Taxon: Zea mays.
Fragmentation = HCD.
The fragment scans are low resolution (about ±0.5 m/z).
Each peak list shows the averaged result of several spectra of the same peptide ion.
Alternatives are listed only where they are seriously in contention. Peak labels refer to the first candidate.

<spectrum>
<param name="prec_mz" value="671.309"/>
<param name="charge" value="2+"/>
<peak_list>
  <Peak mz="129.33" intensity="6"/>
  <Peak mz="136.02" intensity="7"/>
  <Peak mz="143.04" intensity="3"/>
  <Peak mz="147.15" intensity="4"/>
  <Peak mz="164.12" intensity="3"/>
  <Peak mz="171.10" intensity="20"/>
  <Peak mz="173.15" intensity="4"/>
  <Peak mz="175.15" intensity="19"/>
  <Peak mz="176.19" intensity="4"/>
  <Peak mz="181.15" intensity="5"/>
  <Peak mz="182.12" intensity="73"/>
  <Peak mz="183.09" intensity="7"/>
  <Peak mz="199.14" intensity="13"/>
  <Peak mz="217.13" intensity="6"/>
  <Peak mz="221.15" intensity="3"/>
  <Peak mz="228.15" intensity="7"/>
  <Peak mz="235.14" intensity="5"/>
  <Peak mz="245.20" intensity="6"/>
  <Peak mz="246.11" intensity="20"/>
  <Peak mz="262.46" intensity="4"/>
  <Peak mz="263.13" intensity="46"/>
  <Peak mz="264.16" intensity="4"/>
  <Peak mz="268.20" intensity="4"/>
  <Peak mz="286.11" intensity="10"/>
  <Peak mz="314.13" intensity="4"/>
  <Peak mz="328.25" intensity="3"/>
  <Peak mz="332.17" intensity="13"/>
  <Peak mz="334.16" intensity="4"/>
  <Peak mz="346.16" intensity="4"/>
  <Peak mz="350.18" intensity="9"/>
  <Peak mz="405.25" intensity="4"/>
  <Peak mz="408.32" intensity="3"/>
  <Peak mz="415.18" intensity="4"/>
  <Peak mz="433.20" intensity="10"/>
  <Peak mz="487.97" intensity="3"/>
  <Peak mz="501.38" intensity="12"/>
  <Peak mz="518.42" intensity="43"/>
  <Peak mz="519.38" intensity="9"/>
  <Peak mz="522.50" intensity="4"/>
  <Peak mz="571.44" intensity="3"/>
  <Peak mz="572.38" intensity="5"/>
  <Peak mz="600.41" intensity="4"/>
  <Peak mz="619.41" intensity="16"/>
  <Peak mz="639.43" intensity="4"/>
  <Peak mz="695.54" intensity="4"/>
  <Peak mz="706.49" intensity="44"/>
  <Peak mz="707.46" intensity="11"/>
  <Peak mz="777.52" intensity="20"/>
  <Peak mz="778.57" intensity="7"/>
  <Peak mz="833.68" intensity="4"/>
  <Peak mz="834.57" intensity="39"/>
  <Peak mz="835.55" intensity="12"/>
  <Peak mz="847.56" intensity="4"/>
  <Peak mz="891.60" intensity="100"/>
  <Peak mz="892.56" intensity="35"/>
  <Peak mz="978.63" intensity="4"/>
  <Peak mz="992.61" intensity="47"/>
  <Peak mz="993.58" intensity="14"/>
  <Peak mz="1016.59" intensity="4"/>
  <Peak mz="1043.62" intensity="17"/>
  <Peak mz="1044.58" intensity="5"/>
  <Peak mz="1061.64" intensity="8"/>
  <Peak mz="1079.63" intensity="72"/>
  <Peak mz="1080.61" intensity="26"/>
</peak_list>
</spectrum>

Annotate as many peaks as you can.
- 175.15: y1
- 518.42: y4
- 619.41: y5
- 706.49: y6
- 777.52: y7
- 834.57: y8
- 891.60: y9
- 992.61: y10
- 1079.63: y11
- 263.13: b2
- 350.18: b3
- 501.38: y4-NH3
- 1061.64: y11-H2O
- 245.20: b2-H2O
- 246.11: b2-NH3
- 332.17: b3-H2O
- 433.20: b4-H2O
- 235.14: a2
- 519.38: y4 iso1
- 707.46: y6 iso1
- 778.57: y7 iso1
- 835.55: y8 iso1
- 892.56: y9 iso1
- 993.58: y10 iso1
- 1080.61: y11 iso1

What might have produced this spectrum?
- DM[+15.9949]STGGASTPFVR: 99%

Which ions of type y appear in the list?
y1, y4, y5, y6, y7, y8, y9, y10 and y11.

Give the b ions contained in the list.
b2 and b3.

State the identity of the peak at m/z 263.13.
Ion b2 is the peak at m/z 263.13: the first 2 residues (DM), charge 1+.

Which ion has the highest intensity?
Peak at m/z 891.60, assigned y9: the last 9 residues (GGASTPFVR), charge 1+.